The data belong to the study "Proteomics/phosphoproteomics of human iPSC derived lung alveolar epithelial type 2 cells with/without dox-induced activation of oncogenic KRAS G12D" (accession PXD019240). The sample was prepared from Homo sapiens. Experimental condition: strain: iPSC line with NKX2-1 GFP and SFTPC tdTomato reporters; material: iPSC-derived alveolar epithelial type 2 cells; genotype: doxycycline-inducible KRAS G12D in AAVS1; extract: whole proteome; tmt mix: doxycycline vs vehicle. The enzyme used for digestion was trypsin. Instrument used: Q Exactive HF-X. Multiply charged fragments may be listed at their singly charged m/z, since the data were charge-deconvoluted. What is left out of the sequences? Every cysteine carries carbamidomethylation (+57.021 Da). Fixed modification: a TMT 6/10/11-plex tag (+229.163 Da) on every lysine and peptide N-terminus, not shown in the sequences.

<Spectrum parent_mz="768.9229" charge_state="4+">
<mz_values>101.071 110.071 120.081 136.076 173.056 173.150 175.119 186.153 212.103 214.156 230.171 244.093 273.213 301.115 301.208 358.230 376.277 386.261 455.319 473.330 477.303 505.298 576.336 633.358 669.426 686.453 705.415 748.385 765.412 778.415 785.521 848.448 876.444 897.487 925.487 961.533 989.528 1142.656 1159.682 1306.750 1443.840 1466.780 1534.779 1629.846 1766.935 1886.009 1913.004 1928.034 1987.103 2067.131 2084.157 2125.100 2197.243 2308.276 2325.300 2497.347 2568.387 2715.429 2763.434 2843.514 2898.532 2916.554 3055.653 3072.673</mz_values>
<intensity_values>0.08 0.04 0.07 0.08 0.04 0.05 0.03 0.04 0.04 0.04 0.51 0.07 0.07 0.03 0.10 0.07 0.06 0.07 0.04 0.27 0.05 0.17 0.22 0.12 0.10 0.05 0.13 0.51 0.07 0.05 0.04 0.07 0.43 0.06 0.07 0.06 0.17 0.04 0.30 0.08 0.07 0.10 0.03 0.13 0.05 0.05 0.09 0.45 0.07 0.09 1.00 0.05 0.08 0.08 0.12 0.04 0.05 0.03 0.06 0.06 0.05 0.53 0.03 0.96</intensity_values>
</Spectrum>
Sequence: AGFAGDQIPKYCFPNYVGRPK
Certainty: 99%
Competing matches: none close
PTMs: only the fixed ones | Chemical formula: C134[13C]12H221N32[15N]3O35S | Precursor error: +0.0 ppm | Share of listed intensity explained: 79% | Bonds covered: 18 of 20 | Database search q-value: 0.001 | Precursor neutral mass: 3071.662 Da | Stretches of unproven order: P14-N15, G18-R19
Fragment matches:
101.071 imm(Q)
120.081 imm(F)
136.076 imm(Y)
173.056 internal-GD
212.103 internal-PN
230.171 cleaved tag
244.093 internal-DQ
273.213 a(1)
301.115 internal-GDQ
301.208 b(1)
358.230 b(2)
376.277 y(1)
455.319 y(2)-H2O
473.330 y(2)
477.303 a(3)
505.298 b(3)
576.336 b(4)
633.358 b(5)
669.426 y(4)-NH3
686.453 y(4)
748.385 b(6)
778.415 internal-PKYC
785.521 y(5)
848.448 a(7)
876.444 b(7)
925.487 internal-PKYCF
961.533 a(8)
989.528 b(8)
1142.656 y(8)-NH3
1159.682 y(8)
1306.750 y(9)
1443.840 b(10)
1466.780 y(10)
1629.846 y(11)
1766.935 b(12)
1987.103 y(12)
2067.131 y(13)-NH3
2084.157 y(13)
2125.100 b(15)
2197.243 y(14)
2308.276 y(15)-NH3
2325.300 y(15)
2497.347 y(17)
2568.387 y(18)
3072.673 prec